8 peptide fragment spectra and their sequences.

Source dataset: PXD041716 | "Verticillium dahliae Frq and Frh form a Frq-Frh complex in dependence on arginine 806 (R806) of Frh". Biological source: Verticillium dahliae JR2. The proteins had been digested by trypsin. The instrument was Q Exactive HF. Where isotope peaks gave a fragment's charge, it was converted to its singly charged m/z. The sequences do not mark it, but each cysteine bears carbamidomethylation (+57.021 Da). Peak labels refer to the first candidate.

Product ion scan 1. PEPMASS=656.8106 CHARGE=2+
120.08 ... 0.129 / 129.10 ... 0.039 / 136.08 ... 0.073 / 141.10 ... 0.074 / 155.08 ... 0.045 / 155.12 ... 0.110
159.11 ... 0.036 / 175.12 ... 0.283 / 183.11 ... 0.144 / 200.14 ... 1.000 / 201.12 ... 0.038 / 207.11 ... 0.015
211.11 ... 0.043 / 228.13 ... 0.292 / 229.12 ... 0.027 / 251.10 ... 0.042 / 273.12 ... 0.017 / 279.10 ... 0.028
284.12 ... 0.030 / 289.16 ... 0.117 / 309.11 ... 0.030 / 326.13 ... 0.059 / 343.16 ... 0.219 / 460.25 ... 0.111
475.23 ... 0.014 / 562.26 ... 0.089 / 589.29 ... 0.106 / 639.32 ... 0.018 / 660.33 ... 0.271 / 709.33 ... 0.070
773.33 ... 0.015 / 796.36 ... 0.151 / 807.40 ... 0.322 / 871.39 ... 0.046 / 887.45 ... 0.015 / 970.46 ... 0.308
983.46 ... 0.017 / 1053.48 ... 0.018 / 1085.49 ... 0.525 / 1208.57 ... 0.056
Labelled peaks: y1 = 175.12 | y4 = 460.25 | y5 = 589.29 | y6 = 660.33 | y7 = 807.40 | y8 = 970.46 | y9 = 1085.49 | b2 = 228.13 | b3 = 343.16 | y2-NH3 = 273.12 | b2-NH3 = 211.11 | b3-NH3 = 326.13 | a2 = 200.14 | internal-ID-CO = 201.12 | internal-ID = 229.12 | internal-DY-CO = 251.10 | internal-DY = 279.10 | imm(F) = 120.08 | imm(Y) = 136.08
Ranked matches:
* NIDYFAEAVDR (near certain, 99%)

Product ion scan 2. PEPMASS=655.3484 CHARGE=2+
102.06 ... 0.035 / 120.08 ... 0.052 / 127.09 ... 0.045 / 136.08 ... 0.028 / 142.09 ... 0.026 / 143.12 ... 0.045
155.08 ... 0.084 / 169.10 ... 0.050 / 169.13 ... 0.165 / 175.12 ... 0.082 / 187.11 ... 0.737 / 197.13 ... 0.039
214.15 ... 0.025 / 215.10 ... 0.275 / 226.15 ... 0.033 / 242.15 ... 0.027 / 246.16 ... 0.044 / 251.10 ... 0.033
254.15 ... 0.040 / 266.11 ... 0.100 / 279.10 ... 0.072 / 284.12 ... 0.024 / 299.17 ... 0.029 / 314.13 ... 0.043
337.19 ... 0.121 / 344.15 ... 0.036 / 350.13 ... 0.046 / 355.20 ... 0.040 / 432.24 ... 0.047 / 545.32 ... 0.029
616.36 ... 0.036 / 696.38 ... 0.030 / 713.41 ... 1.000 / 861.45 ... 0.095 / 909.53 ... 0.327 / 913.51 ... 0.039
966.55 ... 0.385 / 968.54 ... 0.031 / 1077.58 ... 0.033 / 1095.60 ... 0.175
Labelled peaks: y1 = 175.12 | y2 = 246.16 | y3 = 432.24 | y4 = 545.32 | y5 = 616.36 | y6 = 713.41 | y8 = 909.53 | y9 = 966.55 | y10 = 1095.60 | b2 = 215.10 | b3 = 344.15 | y6-NH3 = 696.38 | y10-H2O = 1077.58 | a2 = 187.11 | internal-GP-CO = 127.09 | internal-GP = 155.08 | internal-PA = 169.10 | internal-PV-CO = 169.13 | internal-PV = 197.13 | internal-GPV = 254.15 | internal-EGP-H2O = 266.11 | internal-EGP = 284.12 | imm(E) = 102.06
Ranked matches:
* DVEGPVPALWAR (near certain, 99%)

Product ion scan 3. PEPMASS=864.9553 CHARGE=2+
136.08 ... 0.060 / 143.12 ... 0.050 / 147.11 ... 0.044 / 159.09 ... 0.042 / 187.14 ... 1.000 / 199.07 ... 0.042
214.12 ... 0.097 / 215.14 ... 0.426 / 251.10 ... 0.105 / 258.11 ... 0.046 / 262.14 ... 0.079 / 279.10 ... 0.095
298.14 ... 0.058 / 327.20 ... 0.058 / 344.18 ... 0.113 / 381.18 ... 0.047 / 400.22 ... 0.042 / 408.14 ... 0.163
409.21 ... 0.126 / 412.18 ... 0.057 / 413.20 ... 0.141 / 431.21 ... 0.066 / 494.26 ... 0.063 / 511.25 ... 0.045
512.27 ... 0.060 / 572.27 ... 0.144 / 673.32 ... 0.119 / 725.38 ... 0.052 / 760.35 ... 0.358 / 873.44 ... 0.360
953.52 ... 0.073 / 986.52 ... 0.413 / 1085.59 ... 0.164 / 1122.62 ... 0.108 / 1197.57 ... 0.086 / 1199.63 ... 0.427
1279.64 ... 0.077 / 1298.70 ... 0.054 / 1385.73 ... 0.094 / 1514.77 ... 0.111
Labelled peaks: y1 = 147.11 | y2 = 262.14 | y3 = 409.21 | y4 = 572.27 | y5 = 673.32 | y6 = 760.35 | y7 = 873.44 | y8 = 986.52 | y9 = 1085.59 | y10 = 1199.63 | y11 = 1298.70 | y12 = 1385.73 | y13 = 1514.77 | b2 = 215.14 | b3 = 344.18 | b4 = 431.21 | b4-H2O = 413.20 | b5-H2O = 512.27 | b7-H2O = 725.38 | a2 = 187.14 | internal-VN = 214.12 | internal-NVI = 327.20 | imm(Y) = 136.08
Ranked matches:
* TIESVNVIISTYFDK (near certain, 99%)

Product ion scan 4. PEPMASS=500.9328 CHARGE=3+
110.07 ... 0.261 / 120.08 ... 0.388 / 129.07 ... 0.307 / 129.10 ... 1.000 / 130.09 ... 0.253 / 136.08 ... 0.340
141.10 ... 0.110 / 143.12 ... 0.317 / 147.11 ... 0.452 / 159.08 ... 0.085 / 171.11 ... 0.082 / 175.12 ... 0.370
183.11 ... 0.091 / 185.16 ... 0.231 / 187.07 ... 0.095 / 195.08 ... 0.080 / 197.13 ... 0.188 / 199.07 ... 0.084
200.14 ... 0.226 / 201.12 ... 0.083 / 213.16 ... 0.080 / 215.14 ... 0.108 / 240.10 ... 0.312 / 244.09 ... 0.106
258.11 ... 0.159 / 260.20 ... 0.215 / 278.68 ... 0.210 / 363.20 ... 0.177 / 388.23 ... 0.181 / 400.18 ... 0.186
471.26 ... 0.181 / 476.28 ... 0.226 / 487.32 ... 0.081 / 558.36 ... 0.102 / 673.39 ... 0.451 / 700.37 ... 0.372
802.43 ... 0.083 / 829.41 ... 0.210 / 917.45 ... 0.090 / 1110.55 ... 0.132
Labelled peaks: y1 = 147.11 | y2 = 260.20 | y4 = 487.32 | y5 = 558.36 | y6 = 673.39 | y7 = 802.43 | y8 = 917.45 | b4 = 471.26 | y1-H2O = 129.10 | y1-NH3 = 130.09
Ranked matches:
* VKNEIDEDANLLK (near certain, 99%)

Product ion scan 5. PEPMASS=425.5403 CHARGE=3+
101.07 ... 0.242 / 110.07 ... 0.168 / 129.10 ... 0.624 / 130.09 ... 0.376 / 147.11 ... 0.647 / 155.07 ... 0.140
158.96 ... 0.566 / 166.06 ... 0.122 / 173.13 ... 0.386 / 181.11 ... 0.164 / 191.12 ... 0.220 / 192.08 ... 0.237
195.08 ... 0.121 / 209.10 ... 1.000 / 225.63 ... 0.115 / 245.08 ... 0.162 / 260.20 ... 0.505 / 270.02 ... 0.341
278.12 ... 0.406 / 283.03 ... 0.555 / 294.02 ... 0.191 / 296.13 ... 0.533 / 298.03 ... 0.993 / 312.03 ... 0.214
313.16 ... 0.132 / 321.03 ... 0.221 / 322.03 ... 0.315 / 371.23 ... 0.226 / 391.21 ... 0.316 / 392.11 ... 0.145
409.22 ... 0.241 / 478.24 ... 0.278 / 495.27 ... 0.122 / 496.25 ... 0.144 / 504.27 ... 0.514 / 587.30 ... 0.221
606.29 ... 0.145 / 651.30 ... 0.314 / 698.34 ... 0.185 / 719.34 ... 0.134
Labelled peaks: y1 = 147.11 | y2 = 260.20 | y4 = 504.27 | y5 = 651.30 | b2 = 209.10 | b3 = 296.13 | b4 = 409.22 | b5 = 496.25 | y1-H2O = 129.10 | y1-NH3 = 130.09 | y3-H2O = 371.23 | y5-CH4SO = 587.30 | b3-H2O = 278.12 | b4-H2O = 391.21 | b5-H2O = 478.24 | b6-H2O = 606.29 | a2 = 181.11 | internal-DE = 245.08 | internal-M[Oxidation]DE = 392.11 | imm(Q) = 101.07 | imm(H) = 110.07
Ranked matches:
* AHSISQM[Oxidation]DELK (near certain, 99%)

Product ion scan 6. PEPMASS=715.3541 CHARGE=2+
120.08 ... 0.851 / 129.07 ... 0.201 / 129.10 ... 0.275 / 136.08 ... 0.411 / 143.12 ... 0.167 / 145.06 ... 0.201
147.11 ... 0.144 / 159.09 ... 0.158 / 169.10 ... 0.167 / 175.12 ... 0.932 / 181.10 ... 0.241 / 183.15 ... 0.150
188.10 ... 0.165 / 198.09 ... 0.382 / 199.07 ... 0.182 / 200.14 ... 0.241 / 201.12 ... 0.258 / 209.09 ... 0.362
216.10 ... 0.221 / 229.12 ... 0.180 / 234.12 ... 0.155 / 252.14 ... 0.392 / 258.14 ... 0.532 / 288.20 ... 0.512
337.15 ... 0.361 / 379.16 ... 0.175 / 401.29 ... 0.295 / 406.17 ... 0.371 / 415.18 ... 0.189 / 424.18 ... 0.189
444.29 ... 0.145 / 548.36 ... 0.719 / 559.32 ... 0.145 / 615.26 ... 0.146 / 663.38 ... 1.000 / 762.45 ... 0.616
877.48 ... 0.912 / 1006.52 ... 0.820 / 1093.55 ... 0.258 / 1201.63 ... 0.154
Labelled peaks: y1 = 175.12 | y2 = 288.20 | y3 = 401.29 | y4 = 548.36 | y5 = 663.38 | y6 = 762.45 | y7 = 877.48 | y8 = 1006.52 | y9 = 1093.55 | b2 = 209.09 | b4 = 337.15 | b5 = 424.18 | b5-H2O = 406.17 | a2 = 181.10 | a3 = 252.14 | internal-AG = 129.07 | internal-GS = 145.06 | internal-PA = 169.10 | internal-AGS-H2O = 198.09 | internal-AGS = 216.10 | imm(F) = 120.08
Ranked matches:
* [Gln->pyro-Glu]-QPAGSEDVDFLLR (near certain, 99%)

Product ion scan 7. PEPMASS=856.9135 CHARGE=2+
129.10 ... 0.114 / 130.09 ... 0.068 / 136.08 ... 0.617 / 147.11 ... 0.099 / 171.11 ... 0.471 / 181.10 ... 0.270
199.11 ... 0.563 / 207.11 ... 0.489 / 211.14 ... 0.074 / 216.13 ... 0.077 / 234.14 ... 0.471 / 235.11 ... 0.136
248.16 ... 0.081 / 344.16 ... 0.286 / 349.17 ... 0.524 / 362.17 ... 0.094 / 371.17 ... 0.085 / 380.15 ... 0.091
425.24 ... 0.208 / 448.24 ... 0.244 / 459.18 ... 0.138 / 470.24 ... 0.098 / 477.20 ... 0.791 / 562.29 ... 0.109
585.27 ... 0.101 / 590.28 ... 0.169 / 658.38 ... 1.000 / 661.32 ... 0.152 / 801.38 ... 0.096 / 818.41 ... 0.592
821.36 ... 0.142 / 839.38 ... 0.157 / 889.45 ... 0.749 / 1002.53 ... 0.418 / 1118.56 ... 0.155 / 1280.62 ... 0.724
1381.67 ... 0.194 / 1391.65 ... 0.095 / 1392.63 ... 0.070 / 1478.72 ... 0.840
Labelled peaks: y1 = 147.11 | y2 = 234.14 | y3 = 349.17 | y4 = 448.24 | y6 = 658.38 | y7 = 818.41 | y8 = 889.45 | y9 = 1002.53 | y11 = 1280.62 | y12 = 1381.67 | y13 = 1478.72 | b2 = 235.11 | y1-H2O = 129.10 | y1-NH3 = 130.09 | y2-H2O = 216.13 | y7-NH3 = 801.38 | a2 = 207.11 | internal-PT-CO = 171.11 | internal-PT-H2O = 181.10 | internal-PT = 199.11 | internal-PL = 211.14 | internal-YPT-H2O = 344.16 | internal-YPT = 362.17 | internal-TYD = 380.15 | internal-PLVD = 425.24 | internal-CPLV = 470.24 | internal-PTYD = 477.20 | internal-PTYDL = 590.28 | internal-PTYDLA = 661.32 | imm(Y) = 136.08
Ranked matches:
* AYPTYDLACPLVDSK (near certain, 99%)

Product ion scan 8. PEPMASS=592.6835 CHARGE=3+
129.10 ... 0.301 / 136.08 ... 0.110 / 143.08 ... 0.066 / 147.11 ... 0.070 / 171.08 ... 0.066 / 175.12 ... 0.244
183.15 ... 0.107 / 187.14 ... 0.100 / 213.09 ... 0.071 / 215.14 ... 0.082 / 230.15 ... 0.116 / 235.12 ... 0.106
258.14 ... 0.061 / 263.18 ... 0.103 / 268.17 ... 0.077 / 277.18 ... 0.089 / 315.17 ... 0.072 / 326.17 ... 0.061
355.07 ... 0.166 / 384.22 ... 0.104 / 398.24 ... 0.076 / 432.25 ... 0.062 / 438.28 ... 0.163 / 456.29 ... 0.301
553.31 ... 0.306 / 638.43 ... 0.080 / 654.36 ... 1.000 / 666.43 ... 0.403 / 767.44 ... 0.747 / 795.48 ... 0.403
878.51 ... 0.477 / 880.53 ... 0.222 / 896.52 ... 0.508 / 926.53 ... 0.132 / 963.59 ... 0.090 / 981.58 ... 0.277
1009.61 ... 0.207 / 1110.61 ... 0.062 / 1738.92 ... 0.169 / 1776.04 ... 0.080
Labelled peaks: y1 = 175.12 | y4 = 553.31 | y5 = 654.36 | y6 = 767.44 | y6^2 = 384.22 | y7 = 880.53 | y8 = 981.58 | y9 = 1110.61 | b4 = 456.29 | b5^2 = 277.18 | b6 = 666.43 | b7 = 795.48 | b7^2 = 398.24 | b8 = 896.52 | b9 = 1009.61 | y7-NH3^2 = 432.25 | b4-H2O = 438.28 | b5-H2O^2 = 268.17 | b8-H2O = 878.51 | a6 = 638.43 | prec = 1776.04 | internal-TL-CO = 187.14 | internal-TL = 215.14 | imm(Y) = 136.08
Ranked matches:
* RVISPLETLLTSYKR (near certain, 99%)